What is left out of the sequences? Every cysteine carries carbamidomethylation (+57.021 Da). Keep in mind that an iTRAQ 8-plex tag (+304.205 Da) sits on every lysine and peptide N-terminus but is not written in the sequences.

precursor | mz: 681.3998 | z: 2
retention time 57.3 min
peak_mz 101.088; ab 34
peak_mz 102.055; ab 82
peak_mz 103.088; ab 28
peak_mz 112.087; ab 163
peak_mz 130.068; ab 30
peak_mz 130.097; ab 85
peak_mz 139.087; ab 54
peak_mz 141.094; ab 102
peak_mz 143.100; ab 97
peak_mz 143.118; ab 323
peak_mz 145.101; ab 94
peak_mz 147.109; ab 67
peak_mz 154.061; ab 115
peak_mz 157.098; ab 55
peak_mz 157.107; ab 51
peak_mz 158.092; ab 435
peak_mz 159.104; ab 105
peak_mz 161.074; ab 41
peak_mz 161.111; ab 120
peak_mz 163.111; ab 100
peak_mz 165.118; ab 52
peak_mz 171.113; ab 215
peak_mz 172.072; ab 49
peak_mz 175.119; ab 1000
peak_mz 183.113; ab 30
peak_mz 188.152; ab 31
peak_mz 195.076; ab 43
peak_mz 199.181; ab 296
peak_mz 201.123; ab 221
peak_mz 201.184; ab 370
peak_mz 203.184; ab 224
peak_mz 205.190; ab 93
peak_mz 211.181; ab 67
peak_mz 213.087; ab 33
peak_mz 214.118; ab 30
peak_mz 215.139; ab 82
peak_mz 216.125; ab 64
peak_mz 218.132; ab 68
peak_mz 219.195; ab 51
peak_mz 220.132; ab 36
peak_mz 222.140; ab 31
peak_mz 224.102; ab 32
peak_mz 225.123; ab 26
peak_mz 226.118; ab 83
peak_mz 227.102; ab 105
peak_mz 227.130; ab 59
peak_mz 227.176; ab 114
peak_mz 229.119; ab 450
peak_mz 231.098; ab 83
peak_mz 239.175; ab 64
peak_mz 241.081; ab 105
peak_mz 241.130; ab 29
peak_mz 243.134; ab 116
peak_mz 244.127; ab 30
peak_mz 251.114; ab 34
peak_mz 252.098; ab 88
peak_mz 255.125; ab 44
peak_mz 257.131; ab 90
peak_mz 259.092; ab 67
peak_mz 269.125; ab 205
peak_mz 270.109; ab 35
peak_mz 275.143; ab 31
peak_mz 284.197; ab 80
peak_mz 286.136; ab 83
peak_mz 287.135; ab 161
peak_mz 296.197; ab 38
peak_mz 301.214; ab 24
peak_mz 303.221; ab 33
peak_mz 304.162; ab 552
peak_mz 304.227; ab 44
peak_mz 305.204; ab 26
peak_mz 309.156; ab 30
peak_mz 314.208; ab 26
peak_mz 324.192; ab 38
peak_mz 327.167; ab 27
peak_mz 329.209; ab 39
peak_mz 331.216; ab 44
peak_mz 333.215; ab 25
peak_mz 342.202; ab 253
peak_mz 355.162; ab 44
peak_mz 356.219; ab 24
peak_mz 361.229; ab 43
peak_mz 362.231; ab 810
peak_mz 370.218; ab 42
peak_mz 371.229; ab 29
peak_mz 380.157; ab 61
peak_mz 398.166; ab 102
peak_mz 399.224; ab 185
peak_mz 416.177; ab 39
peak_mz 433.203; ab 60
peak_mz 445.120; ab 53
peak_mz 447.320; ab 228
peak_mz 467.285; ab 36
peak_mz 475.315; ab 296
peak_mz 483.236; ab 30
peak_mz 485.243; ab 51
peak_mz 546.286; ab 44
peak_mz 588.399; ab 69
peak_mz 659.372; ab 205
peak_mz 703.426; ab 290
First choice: GIIDLIEER (very strong)
Theoretical neutral mass: 1360.7869 Da; Error: -1.3 ppm; Matched intensity: 42%; Cleavages seen: 8 of 8; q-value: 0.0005; Protein match: Elongation factor G, mitochondrial (Gfm1, Q07803); Measured neutral mass: 1360.785 Da
Labelled peaks:
mz,ion
175.119,y_1+
304.162,y_2+
433.203,y_3+
546.286,y_4+
659.372,y_5+
362.231,b_1+
475.315,b_2+
588.399,b_3+
703.426,b_4+
157.107,y_1-H2O+
158.092,y_1-NH3+
287.135,y_2-NH3+
416.177,y_3-NH3+
447.320,a_2+
342.202,internal IID
356.219,internal LIE
102.055,imm(E)
112.087,imm(R-NH3)

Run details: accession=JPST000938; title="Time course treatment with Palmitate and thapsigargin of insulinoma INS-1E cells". The biological source of the sample is Rattus rattus. Experimental condition: material: INS-1E insulinoma cells; strain: INS-1E. The protein sample was treated with trypsin for digestion. MS/MS on LTQ Orbitrap Velos, fragmentation by HCD.